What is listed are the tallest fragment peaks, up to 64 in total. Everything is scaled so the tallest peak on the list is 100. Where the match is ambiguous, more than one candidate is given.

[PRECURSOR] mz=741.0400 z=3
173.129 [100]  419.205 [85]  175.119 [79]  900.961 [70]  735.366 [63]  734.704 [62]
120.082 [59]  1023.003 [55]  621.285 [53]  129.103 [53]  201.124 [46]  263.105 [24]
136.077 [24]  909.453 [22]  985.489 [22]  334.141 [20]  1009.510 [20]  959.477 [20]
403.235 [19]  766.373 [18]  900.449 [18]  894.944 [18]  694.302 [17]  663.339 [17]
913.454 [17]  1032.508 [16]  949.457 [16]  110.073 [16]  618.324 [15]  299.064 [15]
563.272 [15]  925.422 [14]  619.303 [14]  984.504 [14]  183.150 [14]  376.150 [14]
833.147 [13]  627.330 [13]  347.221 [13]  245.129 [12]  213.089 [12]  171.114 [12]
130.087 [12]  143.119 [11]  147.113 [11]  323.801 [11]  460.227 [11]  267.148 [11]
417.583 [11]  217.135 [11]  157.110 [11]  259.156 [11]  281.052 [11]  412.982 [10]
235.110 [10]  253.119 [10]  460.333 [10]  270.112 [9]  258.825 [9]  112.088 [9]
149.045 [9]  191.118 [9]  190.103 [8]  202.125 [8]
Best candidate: (carb)-QYGLKMKTSRAFFSEVER via the M+1 peak - tentative, 50%; alternatively (carb)-Q(deam)YGLKMKTSRAFFSEVER - tentative, 40%
Deamidation and a 13C precursor both add about 1 Da.
Organism: Homo sapiens
Neutral mass: 2220.098 Da (M+1 peak)
Peak labels (first sequence):
175.119	y1
403.235	y3
619.303	y5
766.373	y6
913.454	y7
909.453	b15²⁺
157.110	y1-H2O
900.449	b15-H2O²⁺
734.704	prec-H2O³⁺
112.088	Imm-R-NH3
120.082	Imm-F
136.077	Imm-Y

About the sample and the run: The material is from Homo sapiens. The proteins were cleaved with trypsin. These are HCD spectra.